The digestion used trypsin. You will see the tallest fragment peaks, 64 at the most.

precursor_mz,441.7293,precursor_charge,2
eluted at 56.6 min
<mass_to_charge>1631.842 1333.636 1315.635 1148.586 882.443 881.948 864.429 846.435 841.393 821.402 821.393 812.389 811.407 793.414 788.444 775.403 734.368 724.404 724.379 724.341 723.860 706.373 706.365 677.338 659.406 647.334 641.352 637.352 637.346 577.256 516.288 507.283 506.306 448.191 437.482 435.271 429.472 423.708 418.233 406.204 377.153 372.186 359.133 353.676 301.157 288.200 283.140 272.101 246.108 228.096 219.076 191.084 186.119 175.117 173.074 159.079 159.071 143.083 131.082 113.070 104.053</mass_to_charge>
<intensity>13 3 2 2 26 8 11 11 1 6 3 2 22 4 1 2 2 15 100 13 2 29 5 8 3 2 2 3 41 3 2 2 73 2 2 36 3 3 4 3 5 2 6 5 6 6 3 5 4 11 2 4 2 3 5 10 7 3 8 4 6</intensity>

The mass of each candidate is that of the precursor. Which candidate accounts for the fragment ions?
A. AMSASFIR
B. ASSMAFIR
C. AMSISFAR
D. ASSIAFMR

ASSMAFIR (B).

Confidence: 0.99
Assignments:
104.053,immonium M
131.082,a2
159.079,b2
175.117,y1
228.096,b3-H2O
246.108,b3
288.200,y2
359.133,b4-H2O
377.153,b4
406.204,y7++
435.271,y3
448.191,b5
506.306,y4
637.352,y5
706.373,y6-H2O
724.379,y6
793.414,y7-H2O
811.407,y7
882.443,p
Further peaks fit a co-eluting peptide: MGKLDATEEEIKEAAK (4+, m/z 441.48): y6 659.406, y7 788.444, y12 1333.636, y15 1631.842